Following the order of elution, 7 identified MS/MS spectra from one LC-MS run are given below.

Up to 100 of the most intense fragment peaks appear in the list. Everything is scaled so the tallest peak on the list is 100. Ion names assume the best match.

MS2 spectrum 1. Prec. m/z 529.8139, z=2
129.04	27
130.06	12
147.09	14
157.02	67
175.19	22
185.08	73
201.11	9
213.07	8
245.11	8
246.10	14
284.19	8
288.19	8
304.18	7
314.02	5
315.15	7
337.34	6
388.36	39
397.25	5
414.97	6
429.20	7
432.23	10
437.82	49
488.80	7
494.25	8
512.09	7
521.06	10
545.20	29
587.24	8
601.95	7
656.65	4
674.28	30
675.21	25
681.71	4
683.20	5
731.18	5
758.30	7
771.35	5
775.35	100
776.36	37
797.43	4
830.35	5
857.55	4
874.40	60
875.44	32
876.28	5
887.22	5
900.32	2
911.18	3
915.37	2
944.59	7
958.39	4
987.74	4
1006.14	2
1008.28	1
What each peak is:
- y1 +R, 175.19
- y2 +E, 304.18
- y3 +K, 432.23
- y4 +L, 545.20
- y5 +E, 674.28
- y6 +T, 775.35
- y6++, 388.36
- y7 +V, 874.40
- y7++, 437.82
- y8++ +L, 494.25
- b2 +AL, 185.08
- b3 +V, 284.19
- y6-NH3, 758.30
- a2 or y1-H2O, 157.02
- precursor-H2O++, 521.06
- y6 iso1, 776.36
- y7 iso1, 875.44
Proposed peptide: ALVTELKER - almost certain

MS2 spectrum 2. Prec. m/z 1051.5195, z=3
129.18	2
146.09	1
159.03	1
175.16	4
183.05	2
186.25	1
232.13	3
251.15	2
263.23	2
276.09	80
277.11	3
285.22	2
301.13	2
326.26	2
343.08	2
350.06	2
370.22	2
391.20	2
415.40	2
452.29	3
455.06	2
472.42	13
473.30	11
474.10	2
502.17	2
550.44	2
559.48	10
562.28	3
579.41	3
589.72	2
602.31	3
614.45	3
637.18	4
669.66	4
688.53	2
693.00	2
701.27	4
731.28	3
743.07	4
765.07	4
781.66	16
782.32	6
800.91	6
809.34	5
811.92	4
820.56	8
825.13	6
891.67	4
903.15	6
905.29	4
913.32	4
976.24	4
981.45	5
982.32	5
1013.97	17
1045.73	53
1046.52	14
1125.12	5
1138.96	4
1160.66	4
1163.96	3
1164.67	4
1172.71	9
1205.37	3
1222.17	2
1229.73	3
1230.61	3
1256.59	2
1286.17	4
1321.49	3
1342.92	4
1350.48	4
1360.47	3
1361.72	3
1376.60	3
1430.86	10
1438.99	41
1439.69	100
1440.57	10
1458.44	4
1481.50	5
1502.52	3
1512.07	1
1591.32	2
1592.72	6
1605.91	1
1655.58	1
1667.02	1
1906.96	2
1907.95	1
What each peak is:
- y1 +R, 175.16
- y2 +T, 276.09
- y3 +D, 391.20
- y12++, 688.53
- y14++ +GE, 781.66
- y21++, 1172.71
- y27+++, 1013.97
- b4, 452.29
- b7 +LED, 809.34
- b12, 1361.72
- b15++ +TEG, 825.13
- b17 +EE, 1906.96
- b20++ +EGR, 1125.12
- b21++ +A, 1160.66
- b26++, 1439.69
- y4-NH3, 502.17
- y10++ or b10-H2O++, 559.48
- precursor-H2O+++, 1045.73
- b17 iso1, 1907.95
Proposed peptide: LPLQLEDAVRPETEGEEEGRATVNQDTR - almost certain

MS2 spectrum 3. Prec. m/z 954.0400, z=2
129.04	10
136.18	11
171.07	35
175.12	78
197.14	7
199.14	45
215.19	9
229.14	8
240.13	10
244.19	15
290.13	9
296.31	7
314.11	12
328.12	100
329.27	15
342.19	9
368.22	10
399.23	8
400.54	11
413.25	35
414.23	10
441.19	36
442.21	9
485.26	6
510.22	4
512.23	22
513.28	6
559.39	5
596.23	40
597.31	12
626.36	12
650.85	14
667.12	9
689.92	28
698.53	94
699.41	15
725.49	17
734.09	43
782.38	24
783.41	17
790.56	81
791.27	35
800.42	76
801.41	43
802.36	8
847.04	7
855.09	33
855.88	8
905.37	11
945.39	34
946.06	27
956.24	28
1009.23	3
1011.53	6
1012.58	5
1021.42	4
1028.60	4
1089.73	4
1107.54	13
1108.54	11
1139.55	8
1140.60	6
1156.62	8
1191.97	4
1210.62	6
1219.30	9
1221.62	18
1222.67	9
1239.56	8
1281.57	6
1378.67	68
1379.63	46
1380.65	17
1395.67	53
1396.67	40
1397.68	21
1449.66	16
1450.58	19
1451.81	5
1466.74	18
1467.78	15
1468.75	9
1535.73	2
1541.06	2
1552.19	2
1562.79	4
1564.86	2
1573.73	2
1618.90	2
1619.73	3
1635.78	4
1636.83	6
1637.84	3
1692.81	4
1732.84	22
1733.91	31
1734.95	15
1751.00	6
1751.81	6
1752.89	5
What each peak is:
- y1 +R, 175.12
- y2 +D, 290.13
- y4 +LR, 559.39
- y6 +LQ, 800.42
- y8 +LD, 1028.60
- y9 +Q, 1156.62
- y12 +PAA, 1395.67
- y12++, 698.53
- y13 +A, 1466.74
- y13++, 734.09
- y14++ +I, 790.56
- y15++ +E, 855.09
- b2 +VV, 199.14
- b3 +E, 328.12
- b4 +I, 441.19
- b5 +A, 512.23
- b11, 1107.54
- b16, 1732.84
- y6-H2O, 782.38
- y8-NH3, 1011.53
- y9-NH3, 1139.55
- y10-NH3, 1210.62
- y11-NH3, 1281.57
- y12-NH3, 1378.67
- y13-NH3, 1449.66
- y14-NH3, 1562.79
- a2, 171.07
- a4, 413.25
- precursor-H2O++, 945.39
- b4 iso1, 442.21
- b5 iso1, 513.28
- y6 iso1, 801.41
- b11 iso1, 1108.54
- y9-NH3 iso1, 1140.60
- y12-NH3 iso1, 1379.63
- y12 iso1, 1396.67
- y13 iso1, 1467.78
Proposed peptide: VVEIAPAAQLDLQLRDR - almost certain

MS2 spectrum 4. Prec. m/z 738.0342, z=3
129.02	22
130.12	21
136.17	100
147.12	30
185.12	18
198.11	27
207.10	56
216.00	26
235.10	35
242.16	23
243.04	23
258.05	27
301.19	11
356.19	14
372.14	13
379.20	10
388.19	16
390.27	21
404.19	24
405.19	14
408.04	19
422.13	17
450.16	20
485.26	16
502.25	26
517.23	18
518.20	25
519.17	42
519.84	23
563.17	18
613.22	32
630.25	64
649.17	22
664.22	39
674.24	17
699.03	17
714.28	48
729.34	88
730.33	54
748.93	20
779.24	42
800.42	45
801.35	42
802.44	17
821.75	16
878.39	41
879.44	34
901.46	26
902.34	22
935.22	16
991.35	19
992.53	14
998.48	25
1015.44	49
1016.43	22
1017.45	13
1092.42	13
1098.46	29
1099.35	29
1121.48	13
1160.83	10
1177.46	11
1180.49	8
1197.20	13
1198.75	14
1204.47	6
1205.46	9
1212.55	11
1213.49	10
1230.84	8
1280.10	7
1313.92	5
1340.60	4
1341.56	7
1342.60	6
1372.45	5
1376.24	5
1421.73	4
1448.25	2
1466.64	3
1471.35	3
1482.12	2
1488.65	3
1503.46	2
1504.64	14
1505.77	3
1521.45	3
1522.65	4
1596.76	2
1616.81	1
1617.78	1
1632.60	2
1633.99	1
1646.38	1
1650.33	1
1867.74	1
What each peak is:
- y1 +K, 147.12
- y3 +LQ, 388.19
- y4 +N, 502.25
- y5 +Q, 630.25
- y6 +V, 729.34
- y7 +A, 800.42
- y8 +T, 901.46
- y9 +N, 1015.44
- b2 +YA, 235.10
- b4 +GS, 379.20
- b5 +A, 450.16
- b6 +L, 563.17
- b10, 1098.46
- y1-H2O, 129.02
- y2-NH3, 258.05
- y4-NH3, 485.26
- y9-NH3, 998.48
- y11-NH3, 1212.55
- y12-H2O, 1340.60
- y12-NH3, 1341.56
- y13-NH3, 1504.64
- b7-NH3, 674.24
- b11-NH3, 1180.49
- b14-NH3, 1466.64
- a2, 207.10
- a5, 422.13
- imm. Y, 136.17
- y6 iso1, 730.33
- y9 iso1, 1016.43
- y11-NH3 iso1, 1213.49
- y12-NH3 iso1, 1342.60
- y13-NH3 iso1, 1505.77
Proposed peptide: YAGSALQYEDVNTAVQNLQK - almost certain

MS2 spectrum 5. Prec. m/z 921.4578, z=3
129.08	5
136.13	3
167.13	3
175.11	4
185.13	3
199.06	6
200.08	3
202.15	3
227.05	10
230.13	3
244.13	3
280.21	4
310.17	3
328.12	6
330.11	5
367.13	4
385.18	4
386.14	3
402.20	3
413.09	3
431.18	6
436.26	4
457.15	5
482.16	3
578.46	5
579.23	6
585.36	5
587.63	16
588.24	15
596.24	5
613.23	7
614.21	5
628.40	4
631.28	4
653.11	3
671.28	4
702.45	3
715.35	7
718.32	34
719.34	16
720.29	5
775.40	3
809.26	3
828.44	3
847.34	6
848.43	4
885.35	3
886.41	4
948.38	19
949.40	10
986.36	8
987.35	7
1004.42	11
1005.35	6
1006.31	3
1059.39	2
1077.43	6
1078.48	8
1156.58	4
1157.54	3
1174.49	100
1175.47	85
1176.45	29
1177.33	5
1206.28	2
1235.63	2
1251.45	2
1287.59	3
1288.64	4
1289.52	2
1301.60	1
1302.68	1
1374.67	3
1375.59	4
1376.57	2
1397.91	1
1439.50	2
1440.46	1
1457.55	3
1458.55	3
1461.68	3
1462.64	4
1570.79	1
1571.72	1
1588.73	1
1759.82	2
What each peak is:
- y1 +R, 175.11
- y6, 718.32
- y7 +E, 847.34
- y8 +T, 948.38
- y9 +E, 1077.43
- y10 +P, 1174.49
- y10++, 587.63
- y11 +L, 1287.59
- y12 +S, 1374.67
- y13 +S, 1461.68
- b2 +NS, 202.15
- b3 +Q, 330.11
- b4 +T, 431.18
- b6 +SL, 631.28
- b8 +GS, 775.40
- b10 +QT, 1004.42
- b13 +PSL, 1301.60
- b16 +SSL, 1588.73
- y9-H2O, 1059.39
- y10-H2O, 1156.58
- b4-H2O, 413.09
- b6-H2O, 613.23
- b7-NH3, 671.28
- b9-H2O, 885.35
- b9-NH3, 886.41
- b10-H2O, 986.36
- b15-NH3, 1458.55
- y6 iso1, 719.34
- y7 iso1, 848.43
- y8 iso1, 949.40
- b10 iso1, 1005.35
- y10-H2O iso1, 1157.54
- y10 iso1, 1175.47
Proposed peptide: NSQTSLGSQTPSLSSLPETEPLTTMR - almost certain

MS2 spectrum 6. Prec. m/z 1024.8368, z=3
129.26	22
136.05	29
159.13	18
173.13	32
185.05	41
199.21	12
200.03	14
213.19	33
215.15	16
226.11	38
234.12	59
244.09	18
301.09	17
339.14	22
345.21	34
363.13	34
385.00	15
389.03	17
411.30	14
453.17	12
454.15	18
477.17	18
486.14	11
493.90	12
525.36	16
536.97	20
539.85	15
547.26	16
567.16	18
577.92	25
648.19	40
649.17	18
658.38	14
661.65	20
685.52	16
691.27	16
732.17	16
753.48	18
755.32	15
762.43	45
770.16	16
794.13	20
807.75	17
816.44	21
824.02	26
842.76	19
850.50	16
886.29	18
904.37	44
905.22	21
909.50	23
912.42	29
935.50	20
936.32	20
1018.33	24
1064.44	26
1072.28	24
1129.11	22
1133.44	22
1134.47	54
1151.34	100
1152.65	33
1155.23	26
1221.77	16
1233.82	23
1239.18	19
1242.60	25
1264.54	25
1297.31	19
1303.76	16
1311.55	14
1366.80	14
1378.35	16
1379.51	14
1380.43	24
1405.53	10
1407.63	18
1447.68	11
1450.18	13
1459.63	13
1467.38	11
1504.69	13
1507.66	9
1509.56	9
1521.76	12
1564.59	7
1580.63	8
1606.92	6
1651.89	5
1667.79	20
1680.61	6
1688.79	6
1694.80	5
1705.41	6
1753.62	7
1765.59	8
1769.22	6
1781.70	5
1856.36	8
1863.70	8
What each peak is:
- y2 +SK, 234.12
- y3 +E, 363.13
- y5 +AL, 547.26
- y6 +T, 648.19
- y7 +N, 762.43
- y8 +F, 909.50
- y10 +QN, 1151.34
- y11 +I, 1264.54
- y14 +SDN, 1580.63
- y15 +S, 1667.79
- y25++, 1380.43
- b2 +VI, 213.19
- b4 +TA, 385.00
- b8, 904.37
- b12, 1242.60
- b13 +Y, 1405.53
- b16 +SSD, 1694.80
- y3-H2O, 345.21
- y10-NH3, 1134.47
- b6-H2O, 658.38
- b8-H2O, 886.29
- a2, 185.05
- imm. Y, 136.05
- y6 iso1, 649.17
- b8 iso1, 905.22
Proposed peptide: VITAQYNNPAGLYSSDNIQNFNTALESK - almost certain

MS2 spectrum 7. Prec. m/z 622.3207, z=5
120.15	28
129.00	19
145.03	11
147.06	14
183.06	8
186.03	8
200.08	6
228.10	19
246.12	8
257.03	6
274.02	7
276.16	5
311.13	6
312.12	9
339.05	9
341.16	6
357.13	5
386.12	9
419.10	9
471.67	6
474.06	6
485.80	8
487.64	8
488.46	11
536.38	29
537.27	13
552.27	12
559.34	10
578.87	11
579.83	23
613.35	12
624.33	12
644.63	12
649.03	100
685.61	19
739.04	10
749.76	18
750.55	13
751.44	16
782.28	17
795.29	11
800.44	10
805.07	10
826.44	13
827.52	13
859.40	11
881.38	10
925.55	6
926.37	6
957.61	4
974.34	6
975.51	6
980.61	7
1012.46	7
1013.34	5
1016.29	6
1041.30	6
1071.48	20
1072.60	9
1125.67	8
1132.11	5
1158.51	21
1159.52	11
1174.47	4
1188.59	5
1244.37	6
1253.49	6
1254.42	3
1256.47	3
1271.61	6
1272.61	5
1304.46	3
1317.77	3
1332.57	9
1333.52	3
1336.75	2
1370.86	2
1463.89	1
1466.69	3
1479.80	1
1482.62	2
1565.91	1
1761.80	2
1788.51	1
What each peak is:
- y1 +K, 147.06
- y5++, 274.02
- y17+++, 613.35
- y18++ +L, 975.51
- y21+++ +LPS, 749.76
- y22+++ +P, 782.28
- b2 +KK, 257.03
- b9, 974.34
- b9++, 487.64
- b10 +P, 1071.48
- b10++, 536.38
- b11 +S, 1158.51
- b11++, 579.83
- b12 +L, 1271.61
- b13 +V, 1370.86
- y2-H2O, 186.03
- b12-H2O, 1253.49
- b16-H2O++, 826.44
- b18-H2O++, 925.55
- y1-H2O or b2++, 129.00
- b10 iso1, 1072.60
- b11 iso1, 1159.52
- b12-H2O iso1, 1254.42
- b12 iso1, 1272.61
Proposed peptide: KKSADCMPLPSLVVCPPTLTGHWVDEVGK - highly likely

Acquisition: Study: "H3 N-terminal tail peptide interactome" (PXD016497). Taxon: Xenopus laevis. Experimental condition: material: egg extract; extract: biotinylated H3.3 N-terminal tail peptide pull-down, streptavidin beads. Digestion protease: trypsin. Measured on Orbitrap Fusion (HCD). Low-resolution MS/MS; allow 0.5 m/z on fragment masses.